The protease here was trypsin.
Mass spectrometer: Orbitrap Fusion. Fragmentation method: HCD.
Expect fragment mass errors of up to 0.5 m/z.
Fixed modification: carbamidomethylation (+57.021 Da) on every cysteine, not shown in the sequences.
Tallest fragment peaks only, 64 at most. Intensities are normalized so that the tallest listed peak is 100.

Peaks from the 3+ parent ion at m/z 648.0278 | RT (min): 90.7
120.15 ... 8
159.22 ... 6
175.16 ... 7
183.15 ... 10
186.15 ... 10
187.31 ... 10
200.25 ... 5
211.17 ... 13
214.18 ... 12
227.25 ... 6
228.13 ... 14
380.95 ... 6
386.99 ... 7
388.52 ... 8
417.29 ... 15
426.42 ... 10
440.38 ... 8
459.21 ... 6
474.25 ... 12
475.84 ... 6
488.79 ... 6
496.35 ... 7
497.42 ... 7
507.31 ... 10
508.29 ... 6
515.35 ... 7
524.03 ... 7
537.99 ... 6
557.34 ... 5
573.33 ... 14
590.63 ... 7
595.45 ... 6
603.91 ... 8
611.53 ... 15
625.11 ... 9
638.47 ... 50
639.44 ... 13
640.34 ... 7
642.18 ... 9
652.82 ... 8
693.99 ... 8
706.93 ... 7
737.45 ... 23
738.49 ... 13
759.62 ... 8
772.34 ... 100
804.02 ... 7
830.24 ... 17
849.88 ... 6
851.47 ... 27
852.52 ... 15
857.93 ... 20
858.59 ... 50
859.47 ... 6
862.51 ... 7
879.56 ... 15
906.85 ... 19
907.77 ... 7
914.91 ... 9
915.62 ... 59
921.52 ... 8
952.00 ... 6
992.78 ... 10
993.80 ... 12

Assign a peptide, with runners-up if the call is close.
  LNGDIRPIIVNVMNFAR (prob. 99%)

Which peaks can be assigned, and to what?
  120.15 imm(F)
  175.16 y1
  200.25 a2
  211.17 b2-NH3
  228.13 b2
  426.42 y7^2
  440.38 b8^2
  475.84 y8^2
  507.31 y4
  638.47 y5
  639.44 y5 isotope
  642.18 precursor-H2O^3
  652.82 b12^2
  737.45 y6
  772.34 y13^2
  851.47 y7
  852.52 y7 isotope
  857.93 y15^2
  862.51 b8-NH3
  879.56 b8
  914.91 y16^2
  992.78 b9

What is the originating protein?
M3 family metallopeptidase (KEC54_01980, A0AAX3WI50), residues 452 to 468 (shared; other genes: 1).

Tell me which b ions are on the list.
b2, b8, b9 and b12.

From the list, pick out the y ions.
y1, y4, y5, y6, y7, y8, y13, y15 and y16.